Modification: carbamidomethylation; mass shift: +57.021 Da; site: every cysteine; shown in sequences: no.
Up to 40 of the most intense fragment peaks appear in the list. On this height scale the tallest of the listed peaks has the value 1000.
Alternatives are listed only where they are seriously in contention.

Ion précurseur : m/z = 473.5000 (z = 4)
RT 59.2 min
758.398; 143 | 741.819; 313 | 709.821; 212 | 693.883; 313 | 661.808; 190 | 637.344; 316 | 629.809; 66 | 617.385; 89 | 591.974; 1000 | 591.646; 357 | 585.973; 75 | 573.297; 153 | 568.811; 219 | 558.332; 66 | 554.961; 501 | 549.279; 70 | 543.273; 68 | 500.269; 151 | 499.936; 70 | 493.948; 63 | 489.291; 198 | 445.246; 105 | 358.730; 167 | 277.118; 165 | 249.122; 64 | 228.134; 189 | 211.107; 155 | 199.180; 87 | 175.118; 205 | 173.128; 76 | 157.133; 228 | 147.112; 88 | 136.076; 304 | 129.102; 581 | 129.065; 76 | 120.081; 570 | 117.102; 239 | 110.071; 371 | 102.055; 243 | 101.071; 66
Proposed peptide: VQFELHYQEVKWRK selected as M+1
Reliability: probable
Modifications: none
Formula: C89H132N24O22
Monoisotopic mass: 1888.9948 Da
Matched intensity: 55%
Source protein: Inter-alpha-trypsin inhibitor heavy chain H2 (ITIH2, P19823)
Neutral mass: 1889.971 Da (M+1 peak)
Order taken from the database: V1-Q2, Y7-E9, W12-R13
Ion assignments: y1+ (147.11); y3+ (489.29); y4+ (617.39); y5++ (358.73); y8++ (568.81); y9++ (637.34); y10++ (693.88); y11++ (758.40); y12+++ (554.96); b2+ (228.13); y1-H2O+ (129.10); b2-NH3+ (211.11); internal FE-CO (249.12); internal FE (277.12); Q immonium (101.07); E immonium (102.06); H immonium (110.07); F immonium (120.08); Y immonium (136.08)

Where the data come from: The sample analysed here came from Homo sapiens. The sample: clinical group: acute myeloid leukemia; method: Q Exactive LC-MS/MS. Proteins were proteolysed with trypsin. The method of fragmentation was HCD.